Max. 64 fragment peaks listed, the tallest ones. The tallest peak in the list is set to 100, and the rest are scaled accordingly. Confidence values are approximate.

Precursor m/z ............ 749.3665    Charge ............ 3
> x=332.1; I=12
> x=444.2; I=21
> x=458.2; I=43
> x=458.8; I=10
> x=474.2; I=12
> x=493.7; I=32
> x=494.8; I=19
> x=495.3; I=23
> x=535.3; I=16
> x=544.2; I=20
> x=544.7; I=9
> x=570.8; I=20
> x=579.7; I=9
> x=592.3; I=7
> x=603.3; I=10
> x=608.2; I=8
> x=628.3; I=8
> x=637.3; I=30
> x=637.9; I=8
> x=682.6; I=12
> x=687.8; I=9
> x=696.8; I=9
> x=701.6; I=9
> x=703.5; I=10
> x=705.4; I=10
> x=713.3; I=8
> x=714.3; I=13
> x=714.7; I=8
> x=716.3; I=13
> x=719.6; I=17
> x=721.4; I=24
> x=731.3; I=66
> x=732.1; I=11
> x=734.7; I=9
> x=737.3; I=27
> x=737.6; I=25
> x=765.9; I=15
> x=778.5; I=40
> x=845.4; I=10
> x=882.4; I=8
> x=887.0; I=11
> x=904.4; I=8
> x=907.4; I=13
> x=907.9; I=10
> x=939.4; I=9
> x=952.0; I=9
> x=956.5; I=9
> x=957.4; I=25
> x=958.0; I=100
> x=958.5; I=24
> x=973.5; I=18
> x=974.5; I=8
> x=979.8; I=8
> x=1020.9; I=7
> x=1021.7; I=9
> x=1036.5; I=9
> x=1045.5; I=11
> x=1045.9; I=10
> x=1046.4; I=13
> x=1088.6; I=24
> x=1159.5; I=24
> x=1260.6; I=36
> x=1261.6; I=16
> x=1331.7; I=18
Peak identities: y4 474.2, y5 +E 603.3, y6 +L 716.3, y7 +E 845.4, y8 +Q 973.5, y9 +D 1088.6, y10 +A 1159.5, y11 +T 1260.6, y12 +A 1331.7, b3 +[+304.2071]-AES 592.3, b4 +E 721.4, b5 +G 778.5, b6^2 +H 458.2, b7^2 +A 493.7, b9^2 +TA 579.7, b10^2 +D 637.3, b11^2 +Q 701.6, b12^2 +E 765.9, b14^2 +LE 887.0, b16^2 +EG 979.8, b17^2 +L 1036.5, y8-NH3 956.5, b4-H2O 703.5, b9-H2O^2 570.8, y9^2 or b8^2 544.7, y8 M+1 974.5, y11 M+1 1261.6
Suggested sequence: [+304.2071]-AESEGHATADQELEEGLR
Chance of being right: 99%
Could also be: n/a
Modifications: a TMTpro tag on the N-terminus
Elemental formula: C86[13C]7H149N25[15N]2O37
Monoisotopic mass: 2245.0783 Da
Error: -0.3 ppm
Matched intensity: 43%
Cleavages seen: 14 of 17
Source protein: Transcriptional regulator, IclR family (KY5_3284, A0A291Q9K1)
Location: 558-575
Order taken from the database: A1-S3, E15-G16

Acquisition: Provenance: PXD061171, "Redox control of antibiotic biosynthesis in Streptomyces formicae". Material from Streptomyces formicae was analysed. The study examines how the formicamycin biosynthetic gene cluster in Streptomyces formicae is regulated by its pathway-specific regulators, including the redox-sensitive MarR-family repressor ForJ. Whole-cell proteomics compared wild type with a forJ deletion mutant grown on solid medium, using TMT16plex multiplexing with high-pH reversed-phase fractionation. Sample conditions: material: whole-cell biomass; medium: SFM agar; time: 5 days growth. Enzyme: trypsin. Spectra from Orbitrap Eclipse, fragmentation method CID. Fragment masses are of low resolution, good to about 0.5 m/z.